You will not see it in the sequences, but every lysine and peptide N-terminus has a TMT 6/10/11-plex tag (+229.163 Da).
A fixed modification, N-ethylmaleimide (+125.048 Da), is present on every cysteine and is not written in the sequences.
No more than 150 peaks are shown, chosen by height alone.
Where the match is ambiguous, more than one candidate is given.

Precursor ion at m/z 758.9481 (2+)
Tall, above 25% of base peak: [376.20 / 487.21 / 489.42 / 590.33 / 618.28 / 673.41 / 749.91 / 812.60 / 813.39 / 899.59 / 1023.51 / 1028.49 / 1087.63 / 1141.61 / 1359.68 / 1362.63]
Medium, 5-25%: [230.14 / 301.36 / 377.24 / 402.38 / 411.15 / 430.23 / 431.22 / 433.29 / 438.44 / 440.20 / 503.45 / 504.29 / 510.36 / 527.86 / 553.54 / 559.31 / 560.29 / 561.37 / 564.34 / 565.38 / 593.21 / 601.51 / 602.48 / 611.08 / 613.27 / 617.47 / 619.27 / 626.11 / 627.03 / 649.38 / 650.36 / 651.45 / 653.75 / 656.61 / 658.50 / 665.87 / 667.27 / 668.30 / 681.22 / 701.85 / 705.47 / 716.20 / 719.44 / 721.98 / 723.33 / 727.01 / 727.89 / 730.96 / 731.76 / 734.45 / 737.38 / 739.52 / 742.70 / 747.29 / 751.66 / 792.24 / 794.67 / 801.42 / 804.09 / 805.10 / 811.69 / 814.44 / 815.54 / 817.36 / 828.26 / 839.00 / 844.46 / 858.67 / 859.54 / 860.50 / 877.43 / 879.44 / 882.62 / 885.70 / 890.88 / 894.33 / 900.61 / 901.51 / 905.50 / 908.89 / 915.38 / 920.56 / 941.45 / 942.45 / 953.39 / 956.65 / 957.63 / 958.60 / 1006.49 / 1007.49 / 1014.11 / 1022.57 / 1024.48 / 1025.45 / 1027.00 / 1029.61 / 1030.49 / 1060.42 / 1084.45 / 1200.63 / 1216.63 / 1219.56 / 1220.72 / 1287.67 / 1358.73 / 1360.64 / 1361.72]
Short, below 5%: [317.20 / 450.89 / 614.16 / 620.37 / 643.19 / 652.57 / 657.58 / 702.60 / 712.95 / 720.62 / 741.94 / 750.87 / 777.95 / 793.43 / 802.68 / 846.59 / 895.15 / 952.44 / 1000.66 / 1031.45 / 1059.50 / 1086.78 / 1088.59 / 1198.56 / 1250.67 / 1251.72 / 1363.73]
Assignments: 376.20 [y1 +K], 489.42 [y2 +L], 602.48 [y3 +I], 673.41 [y4 +A], 899.59 [y6 +PE], 1030.49 [y7 +M], 1087.63 [y8 +G], 1216.63 [y9 +E], 430.23 [b2 +AE], 487.21 [b3 +G], 618.28 [b4 +M], 844.46 [b6 +PE], 915.38 [b7 +A], 1028.49 [b8 +I], 1141.61 [b9 +L], 590.33 [a4], 749.91 [p-H2O++], 377.24 [y1 isotope], 431.22 [b2 isotope], 619.27 [b4 isotope], 900.61 [y6 isotope], 1029.61 [b8 isotope], 1031.45 [y7 isotope], 1088.59 [y8 isotope]
Candidate: AEGMPEAILK
Confidence: firm, 99%
Other possibilities: nothing close
PTMs: only the fixed ones; Calculated monoisotopic mass: 1515.8736 Da; Matched intensity: 35%; Cleavages seen: 8 of 9; Protein: Inter-alpha-trypsin inhibitor heavy chain H5 (Itih5, Q8BJD1); Position in protein: 871-880; Organism: Mus musculus

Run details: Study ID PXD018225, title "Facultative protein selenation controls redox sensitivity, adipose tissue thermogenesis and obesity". Organism of origin: Mus musculus. Protein cleavage by trypsin. For these measurements the instrument was LTQ Orbitrap Velos and fragmentation was done by CID. Fragment m/z values are accurate only to about 0.5.